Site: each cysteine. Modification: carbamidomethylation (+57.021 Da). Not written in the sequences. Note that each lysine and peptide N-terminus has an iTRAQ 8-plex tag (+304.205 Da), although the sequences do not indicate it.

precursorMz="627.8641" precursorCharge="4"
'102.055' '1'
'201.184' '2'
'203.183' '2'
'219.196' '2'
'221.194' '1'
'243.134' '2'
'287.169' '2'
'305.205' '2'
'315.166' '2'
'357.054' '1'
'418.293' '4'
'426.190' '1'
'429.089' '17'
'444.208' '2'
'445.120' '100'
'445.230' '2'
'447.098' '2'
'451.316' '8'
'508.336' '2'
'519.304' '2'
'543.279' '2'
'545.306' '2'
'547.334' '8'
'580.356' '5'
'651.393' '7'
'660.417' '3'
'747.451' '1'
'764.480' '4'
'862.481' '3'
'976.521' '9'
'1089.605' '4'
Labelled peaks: 451.316 y(1) | 580.356 y(2) | 651.393 y(3) | 764.480 y(4) | 418.293 b(1) | 547.334 b(2) | 660.417 b(3) | 747.451 b(4) | 862.481 b(5) | 976.521 b(6) | 1089.605 b(7) | 315.166 ISGG internal | 102.055 imm E | 305.205 tag ion
Candidate: LELSDNIISGGLEVLAEK 99%
Formula: C97[13C]14H190N26[15N]2O36
Theoretical neutral mass: 2507.4308 Da
Backbone bonds with an ion: 11 of 17
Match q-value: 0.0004
Precursor neutral mass: 2507.427 Da
Stretches of unproven order: I8-V14

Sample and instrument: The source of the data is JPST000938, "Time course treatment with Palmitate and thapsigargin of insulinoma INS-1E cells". organism=Rattus rattus. Conditions of this sample: material: INS-1E insulinoma cells; strain: INS-1E. enzyme=trypsin. The fragmentation method was HCD, and the measurements were made on LTQ Orbitrap Velos.